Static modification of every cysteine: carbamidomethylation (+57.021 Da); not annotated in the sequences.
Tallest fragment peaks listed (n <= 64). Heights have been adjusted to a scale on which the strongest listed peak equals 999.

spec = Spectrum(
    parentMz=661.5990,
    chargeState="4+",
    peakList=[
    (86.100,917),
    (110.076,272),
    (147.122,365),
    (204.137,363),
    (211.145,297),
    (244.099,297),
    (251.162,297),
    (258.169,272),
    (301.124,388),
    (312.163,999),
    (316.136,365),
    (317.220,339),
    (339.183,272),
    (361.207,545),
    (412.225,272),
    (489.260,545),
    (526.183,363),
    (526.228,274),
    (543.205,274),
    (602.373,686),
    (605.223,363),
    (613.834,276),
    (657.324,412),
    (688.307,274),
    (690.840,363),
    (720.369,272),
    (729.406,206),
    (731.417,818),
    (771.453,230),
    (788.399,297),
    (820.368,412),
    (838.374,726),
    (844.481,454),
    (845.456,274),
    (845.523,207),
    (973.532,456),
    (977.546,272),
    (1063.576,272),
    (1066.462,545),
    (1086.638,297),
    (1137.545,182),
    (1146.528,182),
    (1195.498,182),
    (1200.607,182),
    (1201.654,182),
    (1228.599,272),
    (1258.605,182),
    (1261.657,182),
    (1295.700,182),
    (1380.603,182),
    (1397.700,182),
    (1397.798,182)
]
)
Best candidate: NGQGDAPPTPLPTPVDLELEWVLGK [0.90]
Calculated mass: 2642.3592 Da; Precursor error: +2.9 ppm; Explained intensity: 31%; Residues whose order the peaks leave open: N1-T9, P10-T13, P14-V15, W21-V22, G24-K25
Fragment matches: 204.137 [y2], 317.220 [y3], 602.373 [y5], 731.417 [y6], 844.481 [y7], 973.532 [y8], 1086.638 [y9], 1201.654 [y10], 1397.798 [y12], 838.374 [b9], 526.183 [b6-NH3], 820.368 [b9-H2O], 1228.599 [b13-H2O]

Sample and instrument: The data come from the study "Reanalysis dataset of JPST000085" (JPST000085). In terms of species, the sample is from Homo sapiens. Sample conditions: strain: 585A1 induced pluripotent stem cell line; material: cells. Peptides were produced with trypsin as the protease. The instrument was TripleTOF 5600.